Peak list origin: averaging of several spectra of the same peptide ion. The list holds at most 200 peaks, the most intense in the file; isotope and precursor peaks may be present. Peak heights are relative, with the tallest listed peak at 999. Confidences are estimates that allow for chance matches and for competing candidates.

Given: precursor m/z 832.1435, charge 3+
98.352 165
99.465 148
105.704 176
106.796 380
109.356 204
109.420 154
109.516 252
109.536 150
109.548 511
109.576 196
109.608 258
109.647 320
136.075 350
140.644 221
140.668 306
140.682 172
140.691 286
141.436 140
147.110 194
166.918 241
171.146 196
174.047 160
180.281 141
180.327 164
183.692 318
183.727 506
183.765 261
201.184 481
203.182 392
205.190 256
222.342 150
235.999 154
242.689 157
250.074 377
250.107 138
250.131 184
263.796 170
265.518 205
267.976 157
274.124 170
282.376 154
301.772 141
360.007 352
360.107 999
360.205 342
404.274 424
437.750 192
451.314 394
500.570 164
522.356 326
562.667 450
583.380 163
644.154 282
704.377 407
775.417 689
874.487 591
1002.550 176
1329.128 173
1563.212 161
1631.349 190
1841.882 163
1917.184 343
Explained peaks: y1 +K(itraq8) 451.314, y2 +A 522.356, b1 +(itraq8)-V 404.274, b4 +GQD 704.377, b5 +A 775.417, b6 +V 874.487, b7 +Q 1002.550
First choice: (itraq8)-VGQDAVQATC(cam)IAIEVLAK(itraq8) (highly likely)
Mods: an iTRAQ 8-plex tag on the N-terminus, carbamidomethylation on C10 and an iTRAQ 8-plex tag on K18; Formula: C95[13C]14H188N28[15N]2O33S; Theoretical neutral mass: 2493.4086 Da; Share of listed intensity explained: 18%; Bonds covered: 7 of 17; Source protein: Polyribonucleotide nucleotidyltransferase 1, chloroplastic (PNP1, Q8GZQ3); Position in protein: 290-307; Taxon: Arabidopsis thaliana

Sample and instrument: Sampled organism(s): Arabidopsis thaliana. How were the ions fragmented? By HCD.